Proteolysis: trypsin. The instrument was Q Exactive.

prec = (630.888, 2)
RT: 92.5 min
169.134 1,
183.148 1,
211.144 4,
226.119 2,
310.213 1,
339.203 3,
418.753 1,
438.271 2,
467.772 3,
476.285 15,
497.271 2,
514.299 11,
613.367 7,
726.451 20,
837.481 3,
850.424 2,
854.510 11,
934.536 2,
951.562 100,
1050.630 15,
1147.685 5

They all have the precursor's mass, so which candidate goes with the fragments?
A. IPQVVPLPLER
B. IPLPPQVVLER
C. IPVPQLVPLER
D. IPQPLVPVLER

Option C, IPVPQLVPLER. Matches among the b and y ions: 6 for A, 3 for B, 10 for C and 5 for D.

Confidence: very high, 99%
Annotation: 183.15 [a2]; 211.14 [b2]; 226.12 [PQ internal]; 310.21 [b3]; 339.20 [PQL internal]; 418.75 [y7-H2O^2+]; 438.27 [VPQL internal]; 467.77 [y8-NH3^2+]; 476.29 [y8^2+]; 497.27 [y4-NH3]; 514.30 [y4]; 613.37 [y5]; 726.45 [y6]; 837.48 [y7-NH3]; 854.51 [y7]; 934.54 [y8-NH3]; 951.56 [y8]; 1050.63 [y9]; 1147.69 [y10]